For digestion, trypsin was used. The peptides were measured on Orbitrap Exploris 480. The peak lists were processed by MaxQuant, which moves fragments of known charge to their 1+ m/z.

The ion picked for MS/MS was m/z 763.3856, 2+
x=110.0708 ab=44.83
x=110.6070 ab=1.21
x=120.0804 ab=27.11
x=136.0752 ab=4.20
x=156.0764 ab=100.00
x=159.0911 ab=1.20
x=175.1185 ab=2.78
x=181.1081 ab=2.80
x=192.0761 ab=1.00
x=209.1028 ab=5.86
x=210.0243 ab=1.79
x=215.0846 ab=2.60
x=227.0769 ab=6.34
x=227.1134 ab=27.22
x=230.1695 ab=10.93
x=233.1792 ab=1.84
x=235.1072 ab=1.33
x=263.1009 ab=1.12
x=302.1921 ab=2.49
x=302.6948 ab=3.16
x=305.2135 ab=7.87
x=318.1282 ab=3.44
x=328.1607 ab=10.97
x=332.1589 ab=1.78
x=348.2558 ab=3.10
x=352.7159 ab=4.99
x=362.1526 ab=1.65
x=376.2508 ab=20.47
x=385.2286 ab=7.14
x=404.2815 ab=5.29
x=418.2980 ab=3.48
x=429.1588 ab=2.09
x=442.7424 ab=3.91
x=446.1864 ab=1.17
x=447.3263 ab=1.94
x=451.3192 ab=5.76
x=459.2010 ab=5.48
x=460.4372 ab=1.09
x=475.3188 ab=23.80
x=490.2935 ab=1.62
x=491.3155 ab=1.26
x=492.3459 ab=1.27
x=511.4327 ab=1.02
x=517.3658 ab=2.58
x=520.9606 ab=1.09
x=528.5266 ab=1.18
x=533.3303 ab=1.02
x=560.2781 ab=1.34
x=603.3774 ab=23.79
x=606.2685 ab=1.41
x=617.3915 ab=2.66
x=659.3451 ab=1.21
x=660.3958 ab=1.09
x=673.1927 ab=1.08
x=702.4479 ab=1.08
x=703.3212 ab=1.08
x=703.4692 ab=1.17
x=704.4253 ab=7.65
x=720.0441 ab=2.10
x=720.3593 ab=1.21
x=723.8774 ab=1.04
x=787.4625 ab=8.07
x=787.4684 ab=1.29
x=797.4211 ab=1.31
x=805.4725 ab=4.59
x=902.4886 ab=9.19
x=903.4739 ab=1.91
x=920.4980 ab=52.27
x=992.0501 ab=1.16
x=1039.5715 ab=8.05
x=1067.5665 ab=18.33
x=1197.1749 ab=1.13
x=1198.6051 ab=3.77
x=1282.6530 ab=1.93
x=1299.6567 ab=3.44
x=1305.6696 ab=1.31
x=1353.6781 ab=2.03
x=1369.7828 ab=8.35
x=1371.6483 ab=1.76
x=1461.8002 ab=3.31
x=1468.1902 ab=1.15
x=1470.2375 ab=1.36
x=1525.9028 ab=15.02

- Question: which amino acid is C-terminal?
  Histidine (H)

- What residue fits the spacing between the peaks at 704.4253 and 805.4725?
  Delta = 101.0472; match: threonine (T) (residue mass 101.0477).

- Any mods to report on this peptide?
  Yes, record a TMTpro tag on the N-terminus.

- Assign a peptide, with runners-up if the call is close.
  - [TMTpro]-AVQTTDFMTAH, 0.99

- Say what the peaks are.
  {"y1": 156.08, "y2": 227.11, "y3": 328.16, "y4": 459.20, "y5": 606.27, "b1": 376.25, "b2": 475.32, "b3": 603.38, "b4": 704.43, "b5": 805.47, "b6": 920.50, "b7": 1067.57, "b8": 1198.61, "b9": 1299.66, "y2-H2O": 209.10, "b5-H2O": 787.46, "b6-H2O": 902.49, "b6-NH3": 903.47, "a1": 348.26, "a2": 447.33, "a7": 1039.57, "internal DF-CO": 235.11, "internal DF": 263.10, "internal TTD": 318.13, "internal QTTD": 446.19, "imm. H": 110.07, "imm. F": 120.08, "whole tag": 305.21}

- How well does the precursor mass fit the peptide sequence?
  The calculated value is m/z 763.3856, and the resulting error is 0.0 ppm.

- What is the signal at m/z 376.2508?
  m/z 376.2508 corresponds to b1, i.e. the first residue (A), charge 1+.